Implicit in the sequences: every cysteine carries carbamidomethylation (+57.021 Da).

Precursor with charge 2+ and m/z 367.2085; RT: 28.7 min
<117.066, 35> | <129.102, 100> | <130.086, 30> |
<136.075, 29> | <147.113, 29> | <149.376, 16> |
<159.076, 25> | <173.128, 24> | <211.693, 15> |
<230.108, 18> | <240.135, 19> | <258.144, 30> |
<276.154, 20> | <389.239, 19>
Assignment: TGVSLEK - 75% or SAVLSEK - 15%
More than one sequence is compatible with the scan.
Measured neutral mass: 732.402 Da
Fragment annotation under the best match:
y1-H2O	129.102
y1-NH3	130.086
b3	258.144
y1	147.113
b2	159.076
y2	276.154
y3	389.239
b3-H2O	240.135

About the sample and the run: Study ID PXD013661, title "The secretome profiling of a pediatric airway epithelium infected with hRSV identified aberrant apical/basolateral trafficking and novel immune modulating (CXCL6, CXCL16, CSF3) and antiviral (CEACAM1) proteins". Organism of origin: Homo sapiens. Sample details: material: well-differentiated pediatric bronchial epithelial cell culture secretome; time: 96 hours post-infection. The digestion used trypsin. Run on Q Exactive, fragmented with HCD.